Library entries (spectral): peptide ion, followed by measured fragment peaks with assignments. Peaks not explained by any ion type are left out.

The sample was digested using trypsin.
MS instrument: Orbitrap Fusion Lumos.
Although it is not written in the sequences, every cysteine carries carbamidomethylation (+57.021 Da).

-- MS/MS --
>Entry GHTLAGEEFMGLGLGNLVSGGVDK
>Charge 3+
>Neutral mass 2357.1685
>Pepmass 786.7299
"M/Z","Abund","ion"
"102.055","6","immonium E"
"104.053","14","immonium M"
"120.081","42","immonium F"
"129.102","6","y1-H2O"
"143.118","13","int GL-CO"
"147.113","6","y1"
"171.113","11","int GL"
"187.071","6","int GE"
"195.087","14","b2"
"228.134","10","int NL"
"262.139","23","y2"
"278.125","6","b3-H2O"
"285.155","12","int LGN"
"296.134","13","b3"
"301.150","6","int VSGG"
"409.223","8","b4"
"418.227","11","y4"
"475.250","32","y5"
"480.255","17","b5"
"562.281","91","y6"
"661.351","55","y7"
"666.322","12","b7"
"774.428","16","y8"
"777.354","7","b8-H2O"
"795.360","46","b8"
"888.474","21","y9"
"924.414","8","b9-H2O"
"928.465","9","y10-NH3"
"942.431","42","b9"
"945.498","100","y10"
"1058.579","17","y11"
"1073.475","7","b10"
"1112.486","15","b11-H2O"
"1115.604","65","y12"
"1130.488","54","b11"
"1243.568","7","b12"
"1285.703","17","y14"
"1300.591","19","b13"
Confidence: high, 99%